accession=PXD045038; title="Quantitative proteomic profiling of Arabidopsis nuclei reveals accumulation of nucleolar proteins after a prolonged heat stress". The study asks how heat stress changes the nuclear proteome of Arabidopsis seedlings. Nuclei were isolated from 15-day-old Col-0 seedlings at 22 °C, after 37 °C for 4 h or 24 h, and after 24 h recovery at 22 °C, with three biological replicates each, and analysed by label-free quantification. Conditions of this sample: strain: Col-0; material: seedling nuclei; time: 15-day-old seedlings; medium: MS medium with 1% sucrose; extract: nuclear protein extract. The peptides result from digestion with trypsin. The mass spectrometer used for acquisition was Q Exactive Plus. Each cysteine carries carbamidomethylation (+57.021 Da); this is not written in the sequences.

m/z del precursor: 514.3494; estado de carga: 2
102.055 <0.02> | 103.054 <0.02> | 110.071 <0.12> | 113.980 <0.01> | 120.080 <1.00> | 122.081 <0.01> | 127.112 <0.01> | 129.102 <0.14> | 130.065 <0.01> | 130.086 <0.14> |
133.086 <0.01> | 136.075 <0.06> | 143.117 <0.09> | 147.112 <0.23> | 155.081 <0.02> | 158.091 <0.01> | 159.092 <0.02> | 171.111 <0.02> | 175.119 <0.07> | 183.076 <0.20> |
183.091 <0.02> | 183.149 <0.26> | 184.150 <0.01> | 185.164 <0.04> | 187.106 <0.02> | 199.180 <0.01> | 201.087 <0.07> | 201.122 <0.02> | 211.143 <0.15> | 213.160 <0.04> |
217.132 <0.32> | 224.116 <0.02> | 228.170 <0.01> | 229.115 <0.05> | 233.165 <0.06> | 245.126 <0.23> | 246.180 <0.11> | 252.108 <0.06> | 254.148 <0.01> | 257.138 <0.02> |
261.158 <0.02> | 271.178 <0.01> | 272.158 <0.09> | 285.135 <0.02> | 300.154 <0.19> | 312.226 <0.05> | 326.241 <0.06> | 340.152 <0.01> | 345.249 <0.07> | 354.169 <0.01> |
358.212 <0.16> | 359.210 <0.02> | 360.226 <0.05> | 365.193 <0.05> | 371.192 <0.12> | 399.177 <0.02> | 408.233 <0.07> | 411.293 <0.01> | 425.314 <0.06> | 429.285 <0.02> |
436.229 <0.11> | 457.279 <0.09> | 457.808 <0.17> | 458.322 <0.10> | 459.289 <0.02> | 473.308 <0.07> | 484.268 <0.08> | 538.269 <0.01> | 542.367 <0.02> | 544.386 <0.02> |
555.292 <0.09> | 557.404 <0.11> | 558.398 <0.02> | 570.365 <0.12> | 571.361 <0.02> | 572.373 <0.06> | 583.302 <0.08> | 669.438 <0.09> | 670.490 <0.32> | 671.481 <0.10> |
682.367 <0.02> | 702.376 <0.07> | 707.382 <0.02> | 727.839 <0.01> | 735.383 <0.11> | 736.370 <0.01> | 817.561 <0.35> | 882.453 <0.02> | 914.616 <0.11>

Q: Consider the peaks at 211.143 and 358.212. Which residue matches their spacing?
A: Observed 147.069, residue mass 147.068, matched to phenylalanine (F).

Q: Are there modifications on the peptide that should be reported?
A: No, there is none to report.

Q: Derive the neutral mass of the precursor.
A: A neutral mass of 1026.684 Da follows from (m/z − 1.00728) × 2.

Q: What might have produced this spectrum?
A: LPFLVLVVK - 99%

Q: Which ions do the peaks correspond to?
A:
imm F	120.080
y7	817.561
y6	670.490
a2	183.149
y1	147.112
y8^2	457.808
b3	358.212
b2	211.143
y1-18	129.102
y1-17	130.086
b5	570.365
y2	246.180
y5	557.404
y8	914.616
internal-PFLVLV	669.438
internal-PFLV	457.279
y3	345.249
internal-FLVL	473.308
internal-LVLV	425.314
internal-FL-28	233.165
internal-FLV	360.226
internal-VLV	312.226
internal-LV	213.160
internal-LV-28	185.164
internal-FL	261.158
a5	542.367
a2 iso1	184.150
internal-VLVV	411.293
y2-18	228.170

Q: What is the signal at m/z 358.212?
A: That's b3 at m/z 358.212, in other words the first 3 residues (LPF), charge 1+.

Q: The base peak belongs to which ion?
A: m/z 120.080 is imm F: the immonium ion of phenylalanine.

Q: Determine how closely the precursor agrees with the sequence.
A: Theoretical m/z = 514.3493, thus error = +0.1 ppm.

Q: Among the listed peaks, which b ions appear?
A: b2, b3 and b5.